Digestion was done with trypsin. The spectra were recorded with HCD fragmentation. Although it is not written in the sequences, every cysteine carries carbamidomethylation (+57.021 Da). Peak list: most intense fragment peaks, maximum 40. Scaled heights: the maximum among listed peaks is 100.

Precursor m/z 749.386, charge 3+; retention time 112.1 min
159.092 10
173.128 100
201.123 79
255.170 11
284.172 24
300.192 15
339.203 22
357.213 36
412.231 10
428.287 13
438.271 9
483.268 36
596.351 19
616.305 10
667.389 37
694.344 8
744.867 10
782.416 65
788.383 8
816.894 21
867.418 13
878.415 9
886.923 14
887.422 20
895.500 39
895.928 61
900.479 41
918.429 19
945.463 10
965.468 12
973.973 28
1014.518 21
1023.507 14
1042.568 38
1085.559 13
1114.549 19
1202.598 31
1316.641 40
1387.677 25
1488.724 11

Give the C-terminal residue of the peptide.
Residue: lysine (K).

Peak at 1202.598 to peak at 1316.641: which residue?
With a residue mass of 114.043, asparagine (N) matches the gap of 114.043.

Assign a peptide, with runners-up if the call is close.
SIVGVGTGSTANCFIDALAQHK
Match confidence: 90%

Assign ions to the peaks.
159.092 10 unassigned
173.128 100 a2
201.123 79 b2
255.170 11 unassigned
284.172 24 y2
300.192 15 b3
339.203 22 b4-H2O
357.213 36 b4
412.231 10 y3
428.287 13 unassigned
438.271 9 b5-H2O
483.268 36 y4
596.351 19 y5
616.305 10 unassigned
667.389 37 y6
694.344 8 y12²⁺
744.867 10 y13²⁺
782.416 65 y7
788.383 8 y14²⁺
816.894 21 y15²⁺
867.418 13 y16²⁺
878.415 9 unassigned
886.923 14 y17-H2O²⁺
887.422 20 y17-NH3²⁺
895.500 39 y8
895.928 61 y17²⁺
900.479 41 unassigned
918.429 19 unassigned
945.463 10 y18²⁺
965.468 12 y19-NH3²⁺
973.973 28 y19²⁺
1014.518 21 unassigned
1023.507 14 y20²⁺
1042.568 38 y9
1085.559 13 unassigned
1114.549 19 unassigned
1202.598 31 y10
1316.641 40 y11
1387.677 25 y12
1488.724 11 y13

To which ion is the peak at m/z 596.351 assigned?
That's y5 at m/z 596.351, in other words the last 5 residues (LAQHK), charge 1+.

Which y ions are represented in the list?
y2, y3, y4, y5, y6, y7, y8, y9, y10, y11, y12, y13, y14, y15, y16, y17, y18, y19 and y20.

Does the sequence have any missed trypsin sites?
Zero.